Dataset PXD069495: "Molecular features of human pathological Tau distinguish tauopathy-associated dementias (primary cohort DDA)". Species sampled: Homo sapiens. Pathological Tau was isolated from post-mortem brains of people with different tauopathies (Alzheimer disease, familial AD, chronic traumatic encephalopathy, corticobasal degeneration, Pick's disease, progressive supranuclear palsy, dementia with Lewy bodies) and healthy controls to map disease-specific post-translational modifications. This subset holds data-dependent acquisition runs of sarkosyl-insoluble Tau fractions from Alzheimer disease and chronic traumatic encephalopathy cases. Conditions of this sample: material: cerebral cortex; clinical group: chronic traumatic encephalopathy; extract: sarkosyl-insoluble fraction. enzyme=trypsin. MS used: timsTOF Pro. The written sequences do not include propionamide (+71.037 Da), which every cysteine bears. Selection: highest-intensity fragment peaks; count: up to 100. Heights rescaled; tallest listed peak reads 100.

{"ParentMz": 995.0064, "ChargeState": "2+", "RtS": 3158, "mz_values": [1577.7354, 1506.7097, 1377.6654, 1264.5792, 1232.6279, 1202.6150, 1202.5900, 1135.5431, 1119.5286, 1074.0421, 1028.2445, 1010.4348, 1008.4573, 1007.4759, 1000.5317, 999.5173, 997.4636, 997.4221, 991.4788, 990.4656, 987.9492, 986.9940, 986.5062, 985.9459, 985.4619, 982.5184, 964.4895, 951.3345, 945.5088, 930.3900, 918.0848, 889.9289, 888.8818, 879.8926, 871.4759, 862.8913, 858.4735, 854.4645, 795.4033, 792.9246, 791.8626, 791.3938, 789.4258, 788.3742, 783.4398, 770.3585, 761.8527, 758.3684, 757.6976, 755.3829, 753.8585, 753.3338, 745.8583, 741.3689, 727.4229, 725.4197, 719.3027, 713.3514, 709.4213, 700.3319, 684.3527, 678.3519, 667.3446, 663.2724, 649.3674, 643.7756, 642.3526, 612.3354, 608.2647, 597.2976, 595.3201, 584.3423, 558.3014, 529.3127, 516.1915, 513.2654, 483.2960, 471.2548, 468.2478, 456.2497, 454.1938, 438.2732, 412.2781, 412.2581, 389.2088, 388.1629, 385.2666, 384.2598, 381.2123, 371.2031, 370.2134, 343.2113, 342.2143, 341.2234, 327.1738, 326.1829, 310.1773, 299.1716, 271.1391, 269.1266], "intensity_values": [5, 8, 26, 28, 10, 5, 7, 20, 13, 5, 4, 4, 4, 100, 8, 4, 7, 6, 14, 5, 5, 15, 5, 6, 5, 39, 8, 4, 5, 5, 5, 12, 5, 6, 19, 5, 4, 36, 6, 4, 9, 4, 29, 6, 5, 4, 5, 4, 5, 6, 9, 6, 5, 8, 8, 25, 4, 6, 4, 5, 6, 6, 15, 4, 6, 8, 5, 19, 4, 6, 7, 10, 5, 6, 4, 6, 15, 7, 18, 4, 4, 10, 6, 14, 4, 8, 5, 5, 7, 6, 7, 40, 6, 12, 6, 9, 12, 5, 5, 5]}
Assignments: 310.18 [y2 +YK], 381.21 [y3 +A], 468.25 [y4 +S], 667.34 [y6 +AQ], 795.40 [y7 +Q], 1007.48 [y9 +PD], 1135.54 [y10 +Q], 1264.58 [y11 +E], 1377.67 [y12 +L], 1506.71 [y13 +E], 753.86 [y13++], 1577.74 [y14 +A], 341.22 [b4], 412.26 [b5 +A], 483.30 [b6 +A], 612.34 [b7 +E], 725.42 [b8 +L], 854.46 [b9 +E], 982.52 [b10 +Q], 990.47 [y9-NH3], 384.26 [a5], 584.34 [a7], 986.51 [prec-NH3++], 299.17 [GVAA internal]
Best candidate: IGVAAAELEQPDQAQSAYK
Chance of being right: 0.99
Mods: none | Formula: C86H137N23O31 | Calculated monoisotopic mass: 1987.9851 Da | Intensity explained: 45% | Cleavages seen: 12 of 18 | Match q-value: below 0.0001 | Organism: Homo sapiens | Order taken from the database: I1-A4, P11-D12, A14-Q15, Y18-K19